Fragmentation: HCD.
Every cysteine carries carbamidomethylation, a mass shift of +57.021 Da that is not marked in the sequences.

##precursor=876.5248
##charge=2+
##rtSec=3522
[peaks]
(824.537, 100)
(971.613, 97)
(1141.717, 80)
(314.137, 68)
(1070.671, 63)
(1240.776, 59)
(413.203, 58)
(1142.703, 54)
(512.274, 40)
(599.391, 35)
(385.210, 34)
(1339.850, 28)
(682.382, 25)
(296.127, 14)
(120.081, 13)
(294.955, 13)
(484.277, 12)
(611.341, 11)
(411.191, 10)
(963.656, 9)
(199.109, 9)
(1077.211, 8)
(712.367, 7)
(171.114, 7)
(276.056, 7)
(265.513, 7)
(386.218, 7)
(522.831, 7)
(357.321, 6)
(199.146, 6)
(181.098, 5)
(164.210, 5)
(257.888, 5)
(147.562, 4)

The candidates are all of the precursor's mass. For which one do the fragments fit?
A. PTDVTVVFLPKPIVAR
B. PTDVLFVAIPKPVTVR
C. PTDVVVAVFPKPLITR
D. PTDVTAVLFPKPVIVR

Which one? C, PTDVVVAVFPKPLITR. The matched b and y ions number 4 for A, 4 for B, 13 for C and 4 for D.

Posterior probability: 0.99
Matched peaks: 120.081 imm F; 171.114 a2; 181.098 b2-H2O; 199.109 b2; 199.146 int. VV; 296.127 b3-H2O; 314.137 b3; 385.210 a4; 413.203 b4; 484.277 a5; 512.274 b5; 599.391 y5; 611.341 b6; 682.382 b7; 824.537 y7; 971.613 y8; 1070.671 y9; 1141.717 y10; 1240.776 y11; 1339.850 y12